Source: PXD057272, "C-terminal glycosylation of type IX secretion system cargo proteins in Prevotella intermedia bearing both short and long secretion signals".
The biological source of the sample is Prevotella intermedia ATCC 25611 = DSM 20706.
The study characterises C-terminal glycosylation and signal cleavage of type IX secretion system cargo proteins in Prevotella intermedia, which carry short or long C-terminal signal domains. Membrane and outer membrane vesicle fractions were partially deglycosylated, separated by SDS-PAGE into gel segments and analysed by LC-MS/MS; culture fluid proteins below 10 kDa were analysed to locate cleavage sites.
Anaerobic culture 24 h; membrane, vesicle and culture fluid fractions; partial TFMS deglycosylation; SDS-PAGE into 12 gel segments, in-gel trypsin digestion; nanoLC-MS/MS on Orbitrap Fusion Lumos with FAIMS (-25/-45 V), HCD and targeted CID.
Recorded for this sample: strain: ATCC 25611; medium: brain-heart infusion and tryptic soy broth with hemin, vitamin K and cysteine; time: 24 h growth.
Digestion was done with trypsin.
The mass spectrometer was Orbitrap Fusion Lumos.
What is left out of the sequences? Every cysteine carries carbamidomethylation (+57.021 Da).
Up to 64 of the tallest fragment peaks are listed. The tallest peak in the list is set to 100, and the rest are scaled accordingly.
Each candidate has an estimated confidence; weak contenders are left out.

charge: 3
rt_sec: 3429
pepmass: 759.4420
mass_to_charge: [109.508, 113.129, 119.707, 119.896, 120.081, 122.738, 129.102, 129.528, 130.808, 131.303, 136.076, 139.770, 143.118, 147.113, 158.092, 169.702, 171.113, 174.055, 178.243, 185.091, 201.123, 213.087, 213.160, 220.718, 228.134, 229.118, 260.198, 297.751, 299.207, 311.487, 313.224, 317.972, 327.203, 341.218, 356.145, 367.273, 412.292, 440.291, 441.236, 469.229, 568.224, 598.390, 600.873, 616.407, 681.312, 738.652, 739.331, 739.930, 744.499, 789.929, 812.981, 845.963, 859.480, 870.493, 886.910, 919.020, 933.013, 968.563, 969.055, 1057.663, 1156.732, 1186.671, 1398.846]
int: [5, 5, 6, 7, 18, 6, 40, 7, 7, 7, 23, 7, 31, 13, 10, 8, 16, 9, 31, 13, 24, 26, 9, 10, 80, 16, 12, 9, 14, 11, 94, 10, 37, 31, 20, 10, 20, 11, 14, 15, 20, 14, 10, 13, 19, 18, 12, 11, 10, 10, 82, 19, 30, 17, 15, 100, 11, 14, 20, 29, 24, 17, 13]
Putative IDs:
- LGGIVPDPEEIVEALKDKLIK: confident
Chemical formula: C104H178N24O32
Cleavages seen: 13 of 20
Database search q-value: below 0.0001
Precursor neutral mass: 2275.304 Da
What each peak is:
129.102: y1-H2O
143.118: a2
147.113: y1
171.113: b2
185.091: PD-CO internal
201.123: VE-CO internal
213.087: PD internal
213.160: IV internal
228.134: b3
229.118: VE internal
260.198: y2
313.224: a4
327.203: GGIV internal
341.218: b4
356.145: PEE internal
412.292: a5
440.291: b5
469.229: PEEI internal
568.224: PDPEE internal
598.390: y5-H2O
616.407: y5
681.312: PDPEEI internal
744.499: y6
812.981: y14(2+)
870.493: y15(2+)
919.020: y16(2+)
968.563: y17(2+)
1057.663: y9
1156.732: y10
1398.846: y12